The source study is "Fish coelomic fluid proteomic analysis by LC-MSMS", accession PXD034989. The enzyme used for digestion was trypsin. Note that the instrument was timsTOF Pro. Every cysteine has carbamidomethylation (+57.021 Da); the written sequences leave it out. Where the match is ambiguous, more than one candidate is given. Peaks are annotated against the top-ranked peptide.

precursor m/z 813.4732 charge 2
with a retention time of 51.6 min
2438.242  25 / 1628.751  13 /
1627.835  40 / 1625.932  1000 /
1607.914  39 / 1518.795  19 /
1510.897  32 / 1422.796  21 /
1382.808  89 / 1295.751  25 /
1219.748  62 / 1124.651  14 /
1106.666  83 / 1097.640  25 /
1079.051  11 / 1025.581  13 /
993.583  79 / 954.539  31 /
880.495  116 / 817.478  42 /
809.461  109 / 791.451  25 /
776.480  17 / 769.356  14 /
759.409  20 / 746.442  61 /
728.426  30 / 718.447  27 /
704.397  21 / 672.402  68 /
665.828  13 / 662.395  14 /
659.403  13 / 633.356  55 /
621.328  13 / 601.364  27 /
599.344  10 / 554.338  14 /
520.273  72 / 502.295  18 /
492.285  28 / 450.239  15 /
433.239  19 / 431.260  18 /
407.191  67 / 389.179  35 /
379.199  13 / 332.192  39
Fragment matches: y4 332.19, y5 +V 431.26, y6 +A 502.30, y7 +V 601.36, y8 +A 672.40, y9 +H 809.46, y10 +A 880.50, y11 +L 993.58, y12 +L 1106.67, y13 +I 1219.75, y14 +Y 1382.81, y15 +K 1510.90, b3 +DKY 407.19, b4 +I 520.27, b5 +L 633.36, b6 +L 746.44, b7 +A 817.48, b8 +H 954.54, b9 +A 1025.58, b10 +V 1124.65, b14 1422.80, b3-H2O 389.18, b6-H2O 728.43, a3 379.20, a6 718.45, precursor 1625.93
Candidate: DKYILLAHAVAVGAGK (firm, 99%)
Mods: none
Theoretical neutral mass: 1624.9301 Da
Mass error: +1.1 ppm
Share of listed intensity explained: 84%
Measured neutral mass: 1624.932 Da